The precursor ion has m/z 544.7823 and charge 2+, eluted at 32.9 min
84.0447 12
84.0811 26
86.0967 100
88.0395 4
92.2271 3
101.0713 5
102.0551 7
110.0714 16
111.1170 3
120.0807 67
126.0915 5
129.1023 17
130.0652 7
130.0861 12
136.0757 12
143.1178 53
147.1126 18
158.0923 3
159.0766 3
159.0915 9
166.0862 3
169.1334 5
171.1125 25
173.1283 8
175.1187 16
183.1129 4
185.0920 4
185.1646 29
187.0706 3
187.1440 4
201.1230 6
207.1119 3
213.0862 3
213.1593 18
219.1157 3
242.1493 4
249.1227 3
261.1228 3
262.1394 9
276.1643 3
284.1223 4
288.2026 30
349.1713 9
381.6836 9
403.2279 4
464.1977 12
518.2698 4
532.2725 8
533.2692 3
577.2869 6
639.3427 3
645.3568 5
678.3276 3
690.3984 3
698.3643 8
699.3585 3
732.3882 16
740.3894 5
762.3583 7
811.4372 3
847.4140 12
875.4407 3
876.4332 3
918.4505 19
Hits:
  GLADSLEDLR	99%
Calculated mass: 1087.5510 Da; Mass error: -0.8 ppm; Bond coverage: 8 of 9; From protein: LD34147p (Dmel\CG5080, Q7K3E2); Location: 504-513; Taxon: Drosophila melanogaster; Precursor neutral mass: 1087.550 Da; Stretches of unproven order: G1-L2
Peak assignments:
m/z 175.1187: y1
m/z 288.2026: y2
m/z 403.2279: y3
m/z 532.2725: y4
m/z 645.3568: y5
m/z 732.3882: y6
m/z 847.4140: y7
m/z 918.4505: y8
m/z 171.1125: b2
m/z 242.1493: b3
m/z 158.0923: y1-NH3
m/z 143.1178: a2
m/z 159.0766: int AD-CO
m/z 173.1283: int SL-CO
m/z 183.1129: int SL-H2O
m/z 187.0706: int AD
m/z 201.1230: int SL
m/z 84.0447: immonium E-H2O
m/z 86.0967: immonium L/I
m/z 88.0395: immonium D
m/z 102.0551: immonium E

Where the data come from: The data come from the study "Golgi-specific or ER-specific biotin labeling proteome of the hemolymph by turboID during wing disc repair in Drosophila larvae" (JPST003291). Source species: Drosophila melanogaster. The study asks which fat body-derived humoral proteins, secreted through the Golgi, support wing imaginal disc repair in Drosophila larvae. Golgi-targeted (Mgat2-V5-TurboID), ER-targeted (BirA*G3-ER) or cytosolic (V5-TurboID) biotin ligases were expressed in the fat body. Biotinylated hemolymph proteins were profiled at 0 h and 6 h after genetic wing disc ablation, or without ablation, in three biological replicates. Protease for the digest: trypsin. For these measurements the instrument was Q Exactive and fragmentation was done by HCD.